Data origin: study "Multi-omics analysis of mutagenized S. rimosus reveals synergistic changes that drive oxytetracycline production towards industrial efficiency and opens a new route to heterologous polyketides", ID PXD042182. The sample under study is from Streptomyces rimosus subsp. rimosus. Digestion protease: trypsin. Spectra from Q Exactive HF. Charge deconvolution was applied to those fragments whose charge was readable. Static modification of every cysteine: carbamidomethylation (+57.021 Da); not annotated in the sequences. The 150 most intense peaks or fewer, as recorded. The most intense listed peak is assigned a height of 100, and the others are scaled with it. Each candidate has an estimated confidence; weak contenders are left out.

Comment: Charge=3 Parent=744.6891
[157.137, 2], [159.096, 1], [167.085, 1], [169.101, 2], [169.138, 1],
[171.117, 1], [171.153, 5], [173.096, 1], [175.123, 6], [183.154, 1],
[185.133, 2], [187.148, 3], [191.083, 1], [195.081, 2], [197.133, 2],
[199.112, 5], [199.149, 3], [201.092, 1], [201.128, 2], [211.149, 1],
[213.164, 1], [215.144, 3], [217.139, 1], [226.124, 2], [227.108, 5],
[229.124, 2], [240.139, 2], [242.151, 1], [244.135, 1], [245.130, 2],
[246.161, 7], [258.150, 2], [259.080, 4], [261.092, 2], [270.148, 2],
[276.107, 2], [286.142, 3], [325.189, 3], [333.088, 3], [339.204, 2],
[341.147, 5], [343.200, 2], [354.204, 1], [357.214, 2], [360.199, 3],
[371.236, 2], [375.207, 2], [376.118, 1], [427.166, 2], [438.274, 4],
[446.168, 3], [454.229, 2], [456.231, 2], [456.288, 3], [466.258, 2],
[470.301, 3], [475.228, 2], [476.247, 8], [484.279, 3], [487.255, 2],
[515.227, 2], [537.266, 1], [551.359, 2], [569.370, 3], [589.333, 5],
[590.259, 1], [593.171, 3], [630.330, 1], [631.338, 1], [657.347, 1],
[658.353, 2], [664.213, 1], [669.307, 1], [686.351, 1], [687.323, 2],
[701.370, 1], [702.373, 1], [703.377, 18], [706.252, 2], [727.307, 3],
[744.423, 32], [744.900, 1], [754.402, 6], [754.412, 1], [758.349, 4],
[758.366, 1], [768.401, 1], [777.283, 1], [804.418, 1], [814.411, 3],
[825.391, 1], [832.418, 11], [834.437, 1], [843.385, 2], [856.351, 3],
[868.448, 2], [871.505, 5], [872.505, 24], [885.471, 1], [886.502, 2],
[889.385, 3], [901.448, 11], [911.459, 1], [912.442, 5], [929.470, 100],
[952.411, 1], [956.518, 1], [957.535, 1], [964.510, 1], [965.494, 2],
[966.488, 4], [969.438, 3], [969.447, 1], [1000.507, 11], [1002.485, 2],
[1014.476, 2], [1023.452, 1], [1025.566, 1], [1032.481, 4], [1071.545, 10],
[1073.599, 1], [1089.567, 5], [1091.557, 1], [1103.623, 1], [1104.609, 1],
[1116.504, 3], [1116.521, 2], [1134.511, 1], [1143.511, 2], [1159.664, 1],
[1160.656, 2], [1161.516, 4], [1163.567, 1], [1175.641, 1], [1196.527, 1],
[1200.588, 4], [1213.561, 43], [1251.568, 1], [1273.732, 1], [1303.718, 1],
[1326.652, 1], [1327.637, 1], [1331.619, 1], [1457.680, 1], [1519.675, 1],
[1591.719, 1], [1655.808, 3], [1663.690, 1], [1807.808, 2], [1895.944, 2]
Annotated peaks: 261.09 -> int. ME | 325.19 -> b4-H2O | 333.09 -> int. GCD | 341.15 -> int. PEN | 343.20 -> b4 | 357.21 -> int. VGSI | 376.12 -> int. DME | 438.27 -> b5-H2O | 446.17 -> int. LGCD | 454.23 -> int. PENL | 456.23 -> y8-H2O++ | 476.25 -> y4 | 551.36 -> b6-H2O | 569.37 -> b6 | 589.33 -> y5 | 686.35 -> y6-NH3 | 703.38 -> y6 | 814.41 -> y7-H2O | 832.42 -> y7 | 901.45 -> b9 | 911.46 -> y8-H2O | 912.44 -> y8-NH3 | 929.47 -> y8 | 1000.51 -> y9 | 1014.48 -> b10-H2O | 1032.48 -> b10 | 1071.55 -> y10 | 1143.51 -> b11-H2O | 1200.59 -> y11 | 1331.62 -> y12
Suggested sequence: VVGSILGCDMEAAPENLTEAR
P(correct): 0.99
Other candidates: none in contention
Chemical formula: C92H154N26O34S2 | Calculated monoisotopic mass: 2231.0562 Da | Precursor error: -4.8 ppm | Cleavages seen: 11 of 20 | Source protein: Latex clearing protein (lcp, A0ABY3YU38) | Position in protein: 230-250 | Order not shown by the fragments: V1-S4, G7-D9, T18-R21